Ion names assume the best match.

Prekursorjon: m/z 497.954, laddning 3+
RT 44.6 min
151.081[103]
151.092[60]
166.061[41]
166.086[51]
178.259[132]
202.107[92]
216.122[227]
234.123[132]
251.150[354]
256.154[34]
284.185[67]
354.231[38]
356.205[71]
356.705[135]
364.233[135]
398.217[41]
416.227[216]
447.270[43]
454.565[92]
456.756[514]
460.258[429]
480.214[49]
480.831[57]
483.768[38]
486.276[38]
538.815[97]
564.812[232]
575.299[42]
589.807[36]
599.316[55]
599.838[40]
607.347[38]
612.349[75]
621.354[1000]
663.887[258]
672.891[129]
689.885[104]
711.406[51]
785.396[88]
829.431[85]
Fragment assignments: 166.086 [y1], 599.316 [y5], 785.396 [y6], 564.812 [y9++], 621.354 [y10++], 689.885 [y11++], 460.258 [y11+++], 251.150 [b2], 364.233 [b3], 354.231 [b6++], 447.270 [b7++], 599.838 [b10++], 663.887 [b11++], 612.349 [y10-H2O++]
Rank 1: IHISKKWGFTKF [high, 99%]
Elemental formula: C74H110N18O15; Matched intensity: 53%; Neutral mass: 1490.840 Da

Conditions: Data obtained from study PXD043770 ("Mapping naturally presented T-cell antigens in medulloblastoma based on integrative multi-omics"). Source species: Homo sapiens. Conditions of this sample: material: brain tumor tissue; clinical group: medulloblastoma; extract: HLA class I immunoprecipitation (W6/32). Digestion enzyme: none used. Acquisition details: instrument Orbitrap Fusion Lumos, fragmentation CID.